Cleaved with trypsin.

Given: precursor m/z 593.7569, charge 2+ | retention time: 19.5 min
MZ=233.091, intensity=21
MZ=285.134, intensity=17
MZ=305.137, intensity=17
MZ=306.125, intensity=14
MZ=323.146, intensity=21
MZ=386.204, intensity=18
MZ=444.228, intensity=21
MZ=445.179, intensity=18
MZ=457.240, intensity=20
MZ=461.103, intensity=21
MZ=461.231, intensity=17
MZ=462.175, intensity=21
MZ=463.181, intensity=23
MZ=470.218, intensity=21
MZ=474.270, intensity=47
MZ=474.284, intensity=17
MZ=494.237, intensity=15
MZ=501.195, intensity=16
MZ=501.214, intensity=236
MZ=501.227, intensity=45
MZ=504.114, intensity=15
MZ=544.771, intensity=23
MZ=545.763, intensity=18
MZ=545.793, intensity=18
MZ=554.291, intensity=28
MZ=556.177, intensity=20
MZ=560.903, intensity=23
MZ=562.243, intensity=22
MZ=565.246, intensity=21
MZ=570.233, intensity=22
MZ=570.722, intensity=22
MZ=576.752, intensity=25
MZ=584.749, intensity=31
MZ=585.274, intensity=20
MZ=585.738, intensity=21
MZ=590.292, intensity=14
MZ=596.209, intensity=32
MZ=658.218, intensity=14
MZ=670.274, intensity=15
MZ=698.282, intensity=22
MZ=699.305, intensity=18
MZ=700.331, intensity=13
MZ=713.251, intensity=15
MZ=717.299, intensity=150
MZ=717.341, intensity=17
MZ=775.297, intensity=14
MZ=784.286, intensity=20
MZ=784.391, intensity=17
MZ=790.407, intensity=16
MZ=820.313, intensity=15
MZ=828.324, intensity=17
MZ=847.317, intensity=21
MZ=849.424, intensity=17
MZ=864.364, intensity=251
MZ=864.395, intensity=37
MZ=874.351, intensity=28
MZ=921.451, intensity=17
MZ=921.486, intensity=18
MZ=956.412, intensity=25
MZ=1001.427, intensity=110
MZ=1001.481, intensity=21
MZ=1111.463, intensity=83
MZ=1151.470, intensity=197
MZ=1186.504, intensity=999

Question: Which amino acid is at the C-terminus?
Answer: It is arginine (R).

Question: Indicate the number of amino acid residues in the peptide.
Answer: Its length is 9 residues.

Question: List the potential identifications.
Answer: GQHFY[Phospho]AVER
Estimated confidence: 99%

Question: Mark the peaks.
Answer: 1186.504 -> precursor | 864.364 -> y6 | 501.214 -> y7^2 | 717.299 -> y5 | 1001.427 -> y7 | 1111.463 -> y8-18 | 474.270 -> y4 | 584.749 -> precursor-18^2 | 544.771 -> precursor-98^2 | 470.218 -> b4 | 565.246 -> y8^2 | 323.146 -> b3 | 784.286 -> b6 | 457.240 -> y4-17 | 386.204 -> y3-17 | 305.137 -> b3-18 | 713.251 -> b5 | 306.125 -> b3-17